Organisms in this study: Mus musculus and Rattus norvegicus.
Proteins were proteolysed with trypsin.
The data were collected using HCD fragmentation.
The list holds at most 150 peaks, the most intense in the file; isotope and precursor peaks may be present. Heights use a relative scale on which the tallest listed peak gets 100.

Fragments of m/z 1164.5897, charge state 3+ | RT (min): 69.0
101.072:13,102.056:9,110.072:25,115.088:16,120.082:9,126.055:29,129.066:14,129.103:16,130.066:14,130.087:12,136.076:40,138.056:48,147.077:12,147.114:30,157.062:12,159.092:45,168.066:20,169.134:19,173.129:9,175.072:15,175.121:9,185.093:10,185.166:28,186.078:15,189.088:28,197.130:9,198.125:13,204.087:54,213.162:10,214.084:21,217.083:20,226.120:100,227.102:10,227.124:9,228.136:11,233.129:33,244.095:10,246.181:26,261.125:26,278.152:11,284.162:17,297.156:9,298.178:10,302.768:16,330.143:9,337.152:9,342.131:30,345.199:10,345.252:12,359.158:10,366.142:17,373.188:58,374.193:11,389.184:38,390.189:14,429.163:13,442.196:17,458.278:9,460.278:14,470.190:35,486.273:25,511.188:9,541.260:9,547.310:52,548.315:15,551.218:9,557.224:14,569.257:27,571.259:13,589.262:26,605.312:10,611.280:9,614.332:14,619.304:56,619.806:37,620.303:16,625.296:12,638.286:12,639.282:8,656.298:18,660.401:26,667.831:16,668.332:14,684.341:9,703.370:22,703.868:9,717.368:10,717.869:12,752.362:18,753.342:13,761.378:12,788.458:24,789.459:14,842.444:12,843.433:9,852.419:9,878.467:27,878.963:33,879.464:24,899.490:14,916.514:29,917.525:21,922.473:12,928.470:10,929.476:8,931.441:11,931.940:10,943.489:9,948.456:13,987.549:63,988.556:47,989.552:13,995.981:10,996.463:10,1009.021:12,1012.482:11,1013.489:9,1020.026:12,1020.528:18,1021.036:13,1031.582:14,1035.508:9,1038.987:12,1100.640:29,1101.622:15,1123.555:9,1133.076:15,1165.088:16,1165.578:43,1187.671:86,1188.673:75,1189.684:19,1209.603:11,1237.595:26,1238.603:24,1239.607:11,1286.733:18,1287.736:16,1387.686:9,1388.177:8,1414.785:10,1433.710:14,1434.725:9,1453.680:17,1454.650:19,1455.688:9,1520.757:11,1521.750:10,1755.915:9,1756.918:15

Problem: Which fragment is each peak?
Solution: 1187.671: y11, 1188.673: y11 iso1, 987.549: y9, 373.188: int PQF, 547.310: y5, 988.556: y9 iso1, 470.190: int PEDQ, 878.963: y16++ iso1, 147.114: y1, 342.131: int PED, 916.514: y8, 1100.640: y10, 189.088: a2, 569.257: int PEDQV, 878.467: y16++, 589.262: b5, 246.181: y2, 660.401: y6, 110.072: imm(H), 486.273: int PQFI, 788.458: y7, 879.464: y16++ iso2, 917.525: y8 iso1, 217.083: b2, 1189.684: y11 iso2, 1020.528: y19++ iso1, 1286.733: y12, 442.196: b4, 284.162: int PVS, 1453.680: b13, 1287.736: y12 iso1, 129.103: y1-H2O, 548.315: y5 iso1, 1756.918: y16 iso1, 614.332: int PQFIQ, 899.490: y8-NH3, 789.459: y7 iso1, 460.278: y4, 101.072: imm(Q), 1021.036: y19++ iso2, 571.259: b5-H2O, 429.163: int SPED, 989.552: y9 iso2, 345.252: y3, 130.087: y1-NH3, 1020.026: y19++, 374.193: int PQF iso1, 1414.785: y13, 120.082: imm(F), 173.129: y3++, 1755.915: y16, 943.489: b8, 102.056: imm(E), 684.341: b6-H2O

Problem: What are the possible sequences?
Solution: SEPQFIQLDSHGNPVSPEDQVSLAQQISDVVK
Confidence in the match: 99%
Close rivals: none

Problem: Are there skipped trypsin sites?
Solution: No.

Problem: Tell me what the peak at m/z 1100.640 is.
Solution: What appears at m/z 1100.640 is y10, namely the last 10 residues (LAQQISDVVK), charge 1+.

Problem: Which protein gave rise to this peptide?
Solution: Roundabout homolog 1 (Robo1, O55005, Rattus norvegicus), residues 864 to 895; number of other genes with the same peptide: 1.

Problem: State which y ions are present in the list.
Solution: y1, y2, y3, y4, y5, y6, y7, y8, y9, y10, y11, y12, y13, y16 and y19.